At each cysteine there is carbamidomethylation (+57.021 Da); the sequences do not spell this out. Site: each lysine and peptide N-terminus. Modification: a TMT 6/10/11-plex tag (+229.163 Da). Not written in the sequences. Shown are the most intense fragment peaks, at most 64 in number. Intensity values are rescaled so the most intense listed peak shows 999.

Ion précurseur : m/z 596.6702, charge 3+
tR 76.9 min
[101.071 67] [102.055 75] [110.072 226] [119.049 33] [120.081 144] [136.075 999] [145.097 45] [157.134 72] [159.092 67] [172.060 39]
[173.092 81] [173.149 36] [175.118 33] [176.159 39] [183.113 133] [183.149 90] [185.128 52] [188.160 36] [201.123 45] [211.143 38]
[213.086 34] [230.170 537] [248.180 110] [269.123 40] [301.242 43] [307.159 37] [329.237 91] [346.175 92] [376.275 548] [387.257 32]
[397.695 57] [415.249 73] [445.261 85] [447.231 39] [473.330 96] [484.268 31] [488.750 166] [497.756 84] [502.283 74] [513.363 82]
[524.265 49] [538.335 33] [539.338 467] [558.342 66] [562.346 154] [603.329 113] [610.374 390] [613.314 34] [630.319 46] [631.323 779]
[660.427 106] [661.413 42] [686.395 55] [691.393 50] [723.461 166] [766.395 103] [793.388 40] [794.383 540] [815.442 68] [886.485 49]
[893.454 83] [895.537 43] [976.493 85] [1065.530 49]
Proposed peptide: GGASEYVTALAYK
P(correct): 0.99
Not ruled out: none
Molecular formula: C76[13C]8H132N16[15N]2O24
Precursor mass error: +0.9 ppm
Matched intensity: 68%
Cleavages seen: 9 of 12
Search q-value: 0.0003
Protein: Complement component C8 beta chain (C8B, F1N102)
Residues: 429-441
Neutral mass: 1786.989 Da
Stretches of unproven order: G1-A3, T8-A9
Annotation:
[101.071 67](?) [102.055 75](imm(E)) [110.072 226](?) [119.049 33](?) [120.081 144](?) [136.075 999](imm(Y)) [145.097 45](int. TA-CO) [157.134 72](int. AL-CO) [159.092 67](?) [172.060 39](?)
[173.092 81](int. TA) [173.149 36](?) [175.118 33](?) [176.159 39](?) [183.113 133](int. VT-H2O) [183.149 90](?) [185.128 52](int. AL) [188.160 36](?) [201.123 45](int. VT) [211.143 38](?)
[213.086 34](?) [230.170 537](whole tag) [248.180 110](?) [269.123 40](?) [301.242 43](?) [307.159 37](?) [329.237 91](?) [346.175 92](?) [376.275 548](y1) [387.257 32](a3)
[397.695 57](?) [415.249 73](b3) [445.261 85](?) [447.231 39](?) [473.330 96](?) [484.268 31](b4-H2O) [488.750 166](?) [497.756 84](?) [502.283 74](b4) [513.363 82](?)
[524.265 49](?) [538.335 33](?) [539.338 467](y2) [558.342 66](?) [562.346 154](?) [603.329 113](a5) [610.374 390](y3) [613.314 34](b5-H2O) [630.319 46](?) [631.323 779](b5)
[660.427 106](?) [661.413 42](?) [686.395 55](?) [691.393 50](?) [723.461 166](y4) [766.395 103](a6) [793.388 40](?) [794.383 540](b6) [815.442 68](?) [886.485 49](?)
[893.454 83](b7) [895.537 43](y6) [976.493 85](b8-H2O) [1065.530 49](b9)

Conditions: The analysed material came from Bos taurus. Recorded for this sample: strain: Holstein; material: blood plasma. Enzyme: trypsin. Instrument of acquisition: Q Exactive Plus.